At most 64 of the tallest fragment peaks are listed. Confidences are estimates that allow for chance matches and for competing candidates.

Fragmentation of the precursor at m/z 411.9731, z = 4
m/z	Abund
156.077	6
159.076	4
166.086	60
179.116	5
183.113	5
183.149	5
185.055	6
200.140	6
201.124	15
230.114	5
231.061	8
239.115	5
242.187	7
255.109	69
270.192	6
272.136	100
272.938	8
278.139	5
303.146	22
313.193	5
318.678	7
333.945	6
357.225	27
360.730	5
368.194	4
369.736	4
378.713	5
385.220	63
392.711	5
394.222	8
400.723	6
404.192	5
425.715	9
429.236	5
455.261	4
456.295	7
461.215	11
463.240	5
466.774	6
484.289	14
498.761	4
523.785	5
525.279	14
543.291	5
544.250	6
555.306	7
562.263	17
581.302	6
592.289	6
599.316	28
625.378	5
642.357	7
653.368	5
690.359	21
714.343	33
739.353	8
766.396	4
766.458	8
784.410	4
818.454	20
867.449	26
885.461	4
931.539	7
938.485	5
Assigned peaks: 166.09: y1 +F, 303.15: y2 +H, 404.19: y3 +T, 461.22: y4 +G, 562.26: y5 +T, 690.36: y6 +K, 818.45: y7 +K, 931.54: y8 +L, 523.79: y9 2+ +D, 581.30: y10 2+ +D, 272.14: b2 +DR, 385.22: b3 +I, 484.29: b4 +V, 599.32: b5 +D, 714.34: b6 +D, 544.25: y5-H2O, 400.72: y7-H2O 2+, 255.11: b2-NH3, 368.19: b3-NH3, 357.23: a3, 456.30: a4, 159.08: int. TG, 231.06: int. DD, 239.12: int. TH, 242.19: int. LK, 270.19: int. RI
Interpretation: DRIVDDLKKTGTHF (99%)
PTMs: none
Molecular formula: C72H117N21O23
Calculated mass: 1643.8631 Da
Error: +0.1 ppm
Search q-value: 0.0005
Taxon: Caenorhabditis elegans
Peptide ends: one end was not made by the enzyme
Residues the ladder does not order: D1-R2

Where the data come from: Sample from Caenorhabditis elegans. The sample: strain: syp-4::ha(ie29); gfp::cosa-1(meIs8); genotype: HA-tagged SYP-4, GFP-tagged COSA-1; material: meiotic nuclei from germline; time: young adult (48 hours after L1); medium: peptone-enriched nematode growth medium with E. coli OP50; treatment: bait: anti-HA antibody (SYP-4::HA); extract: anti-HA immunoprecipitation, in-gel digestion. enzyme=chymotrypsin.